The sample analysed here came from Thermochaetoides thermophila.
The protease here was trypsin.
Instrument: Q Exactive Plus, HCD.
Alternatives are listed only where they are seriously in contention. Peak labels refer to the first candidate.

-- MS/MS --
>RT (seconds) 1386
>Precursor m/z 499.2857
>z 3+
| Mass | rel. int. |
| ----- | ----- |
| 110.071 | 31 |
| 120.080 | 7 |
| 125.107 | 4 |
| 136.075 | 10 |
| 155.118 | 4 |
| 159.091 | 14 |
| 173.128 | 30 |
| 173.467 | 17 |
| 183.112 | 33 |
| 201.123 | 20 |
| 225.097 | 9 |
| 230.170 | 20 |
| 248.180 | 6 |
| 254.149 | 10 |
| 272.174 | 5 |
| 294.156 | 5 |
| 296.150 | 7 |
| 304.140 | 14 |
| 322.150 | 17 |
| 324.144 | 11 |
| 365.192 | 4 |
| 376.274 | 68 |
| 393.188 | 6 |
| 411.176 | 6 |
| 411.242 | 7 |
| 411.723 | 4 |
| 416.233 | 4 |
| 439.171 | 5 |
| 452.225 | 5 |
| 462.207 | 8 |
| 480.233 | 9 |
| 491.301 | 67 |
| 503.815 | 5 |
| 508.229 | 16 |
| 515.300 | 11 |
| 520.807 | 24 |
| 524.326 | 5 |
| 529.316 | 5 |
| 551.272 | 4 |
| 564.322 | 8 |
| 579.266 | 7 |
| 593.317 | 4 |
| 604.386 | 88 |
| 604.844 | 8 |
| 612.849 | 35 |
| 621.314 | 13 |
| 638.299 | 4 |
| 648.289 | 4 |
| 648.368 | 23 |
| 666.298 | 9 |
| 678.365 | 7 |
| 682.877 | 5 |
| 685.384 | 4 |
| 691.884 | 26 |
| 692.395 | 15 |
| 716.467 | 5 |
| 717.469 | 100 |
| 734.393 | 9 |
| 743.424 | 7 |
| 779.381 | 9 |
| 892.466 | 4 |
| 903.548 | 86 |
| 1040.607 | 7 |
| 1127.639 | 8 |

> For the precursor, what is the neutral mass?
Mass (neutral) 1494.835 Da, computed as (m/z − 1.00728) × 3.

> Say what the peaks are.
110.071: imm. H | 159.091: imm. W | 173.128: a2 | 183.112: b2-H2O | 201.123: b2 | 225.097: int. SH | 230.170: whole tag | 254.149: b3-H2O | 296.150: int. HW-CO | 304.140: int. PSH-H2O | 322.150: int. PSH | 324.144: int. HW | 376.274: y1 | 393.188: int. APSH | 411.176: int. SHW | 491.301: y2 | 508.229: int. PSHW | 520.807: y6++ | 564.322: y7++ | 604.386: y3 | 612.849: y8++ | 621.314: int. PSHWL | 648.368: y9++ | 682.877: y10-H2O++ | 691.884: y10++ | 717.469: y4 | 734.393: int. PSHWLL | 779.381: b7 | 892.466: b8 | 903.548: y5 | 1040.607: y6 | 1127.639: y7

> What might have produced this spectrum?
LSAPSHWLLDK(+229.16) - 99%

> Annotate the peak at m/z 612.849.
The signal at m/z 612.849 corresponds to y8++, namely the last 8 residues (PSHWLLDK), charge 2+.

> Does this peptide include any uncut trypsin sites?
Count: 0.

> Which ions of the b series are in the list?
b2, b7 and b8.

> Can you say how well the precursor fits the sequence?
-3.0 ppm, based on a calculated m/z of 499.2872.